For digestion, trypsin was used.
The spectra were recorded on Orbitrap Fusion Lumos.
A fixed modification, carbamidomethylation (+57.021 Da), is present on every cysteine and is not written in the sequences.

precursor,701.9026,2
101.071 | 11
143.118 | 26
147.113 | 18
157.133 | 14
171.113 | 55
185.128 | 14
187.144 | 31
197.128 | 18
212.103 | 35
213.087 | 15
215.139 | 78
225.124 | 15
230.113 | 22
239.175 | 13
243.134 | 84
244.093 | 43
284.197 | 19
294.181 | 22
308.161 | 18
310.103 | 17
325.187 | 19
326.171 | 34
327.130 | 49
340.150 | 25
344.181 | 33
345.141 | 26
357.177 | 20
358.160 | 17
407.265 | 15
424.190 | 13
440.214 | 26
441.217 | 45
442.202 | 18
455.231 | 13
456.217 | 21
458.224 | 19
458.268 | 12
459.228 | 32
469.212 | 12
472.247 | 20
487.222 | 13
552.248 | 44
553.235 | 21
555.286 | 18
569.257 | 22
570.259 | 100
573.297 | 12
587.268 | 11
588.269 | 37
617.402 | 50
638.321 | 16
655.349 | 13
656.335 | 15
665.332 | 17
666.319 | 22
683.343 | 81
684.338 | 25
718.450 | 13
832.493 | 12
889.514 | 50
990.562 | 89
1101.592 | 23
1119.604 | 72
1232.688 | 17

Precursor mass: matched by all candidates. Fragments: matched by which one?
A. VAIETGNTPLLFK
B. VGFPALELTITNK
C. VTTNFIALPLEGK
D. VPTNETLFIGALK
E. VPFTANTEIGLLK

A, i.e. VAIETGNTPLLFK. A count of matched b and y ions gives 12 for A, 2 for B, 1 for C, 2 for D and 2 for E.

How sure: confident
Interpreted peaks: a2 (143.118), y1 (147.113), b2 (171.113), b3 (284.197), y2 (294.181), int. IET-H2O (326.171), int. IET (344.181), y3 (407.265), y5 (617.402), y6 (718.450), y7 (832.493), y8 (889.514), y9 (990.562), y10-H2O (1101.592), y10 (1119.604), y11 (1232.688)